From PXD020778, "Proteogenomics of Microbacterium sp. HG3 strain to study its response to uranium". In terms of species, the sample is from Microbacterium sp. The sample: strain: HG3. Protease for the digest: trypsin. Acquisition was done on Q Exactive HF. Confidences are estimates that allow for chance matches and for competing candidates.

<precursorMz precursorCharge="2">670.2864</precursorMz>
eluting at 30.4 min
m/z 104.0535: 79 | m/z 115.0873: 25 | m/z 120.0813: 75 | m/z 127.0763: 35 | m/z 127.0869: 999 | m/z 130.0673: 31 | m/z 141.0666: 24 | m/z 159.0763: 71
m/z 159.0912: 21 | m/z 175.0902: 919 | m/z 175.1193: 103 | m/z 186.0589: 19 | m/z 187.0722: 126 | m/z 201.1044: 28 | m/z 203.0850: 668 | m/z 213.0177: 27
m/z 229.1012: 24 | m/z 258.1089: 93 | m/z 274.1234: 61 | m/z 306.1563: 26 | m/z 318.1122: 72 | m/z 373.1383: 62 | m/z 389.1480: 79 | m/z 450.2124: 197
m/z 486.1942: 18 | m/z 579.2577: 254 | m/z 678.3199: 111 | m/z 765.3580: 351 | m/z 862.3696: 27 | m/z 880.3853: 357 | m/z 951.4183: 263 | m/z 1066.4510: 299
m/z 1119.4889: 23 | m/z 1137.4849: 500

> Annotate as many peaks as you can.
175.1193 y1 | 306.1563 y2 | 450.2124 y4 | 579.2577 y5 | 678.3199 y6 | 765.3580 y7 | 880.3853 y8 | 951.4183 y9 | 1066.4510 y10 | 1137.4849 y11 | 203.0850 b2 | 274.1234 b3 | 389.1480 b4 | 862.3696 y8-18 | 1119.4889 y11-18 | 175.0902 a2 | 159.0763 int AD-28 | 187.0722 int AD | 258.1089 int ADA | 318.1122 int MAD | 373.1383 int ADAD | 104.0535 imm(M)

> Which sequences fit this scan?
AMADADSVEGSMR
Probability correct: 99%
Other possibilities: none close

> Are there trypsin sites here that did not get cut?
There are none.

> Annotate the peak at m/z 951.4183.
The ion y9 gives the peak at m/z 951.4183; it corresponds to the last 9 residues (ADSVEGSMR), charge 1+.

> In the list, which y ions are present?
y1, y2, y4, y5, y6, y7, y8, y9, y10 and y11.

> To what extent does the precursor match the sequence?
From the calculated m/z, 670.2845, an error of +2.9 ppm follows.